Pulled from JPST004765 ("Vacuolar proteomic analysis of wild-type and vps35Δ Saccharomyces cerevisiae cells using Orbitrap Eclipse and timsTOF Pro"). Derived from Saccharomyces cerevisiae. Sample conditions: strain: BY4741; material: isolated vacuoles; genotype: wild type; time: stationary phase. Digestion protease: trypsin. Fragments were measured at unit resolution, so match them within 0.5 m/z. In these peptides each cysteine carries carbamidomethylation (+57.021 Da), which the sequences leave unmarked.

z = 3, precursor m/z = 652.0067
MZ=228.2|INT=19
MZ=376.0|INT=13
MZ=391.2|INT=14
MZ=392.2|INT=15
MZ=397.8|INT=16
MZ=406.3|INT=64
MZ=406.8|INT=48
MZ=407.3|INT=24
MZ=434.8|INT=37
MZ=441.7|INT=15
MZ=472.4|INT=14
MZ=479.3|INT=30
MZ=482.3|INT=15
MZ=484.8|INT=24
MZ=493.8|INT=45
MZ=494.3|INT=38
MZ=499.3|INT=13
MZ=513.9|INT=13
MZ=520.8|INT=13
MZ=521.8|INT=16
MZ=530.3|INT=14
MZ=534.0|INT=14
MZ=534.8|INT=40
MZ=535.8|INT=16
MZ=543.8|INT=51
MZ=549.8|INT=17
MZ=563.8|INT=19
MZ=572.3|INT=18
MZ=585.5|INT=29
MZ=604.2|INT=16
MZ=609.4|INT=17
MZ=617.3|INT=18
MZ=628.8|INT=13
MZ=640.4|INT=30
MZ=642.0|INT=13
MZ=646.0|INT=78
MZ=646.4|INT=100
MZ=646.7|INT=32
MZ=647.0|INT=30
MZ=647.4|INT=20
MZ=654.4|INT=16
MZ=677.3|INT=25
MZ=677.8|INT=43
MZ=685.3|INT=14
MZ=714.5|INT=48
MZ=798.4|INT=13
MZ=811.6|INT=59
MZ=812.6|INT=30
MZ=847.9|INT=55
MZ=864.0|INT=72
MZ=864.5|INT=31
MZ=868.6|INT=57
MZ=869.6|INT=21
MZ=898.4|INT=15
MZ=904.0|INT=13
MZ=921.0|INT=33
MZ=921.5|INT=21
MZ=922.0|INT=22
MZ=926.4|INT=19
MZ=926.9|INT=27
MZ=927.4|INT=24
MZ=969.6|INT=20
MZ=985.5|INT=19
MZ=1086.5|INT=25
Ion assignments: 472.4 y4, 585.5 y5 +L, 714.5 y6 +E, 811.6 y7 +P, 406.3 y7^2, 868.6 y8 +G, 434.8 y8^2, 969.6 y9 +T, 520.8 y10^2 +A, 864.0 y15^2, 921.0 y16^2 +N, 228.2 b2 +LN, 985.5 b8, 1086.5 b9 +T, 543.8 b9^2, 572.3 b10^2 +G, 685.3 b12^2 +PE, 798.4 b14^2 +LI, 847.9 b15^2 +V, 646.4 prec-18^3, 812.6 y7 13C, 869.6 y8 13C
Likeliest peptide: LNTWHM[Oxidation]DATGPELIVLK
Reliability: high
Modifications: oxidation on M6
Calculated monoisotopic mass: 1953.0030 Da
Precursor mass error: -2.4 ppm
Matched intensity: 45%
Cleavages seen: 11 of 16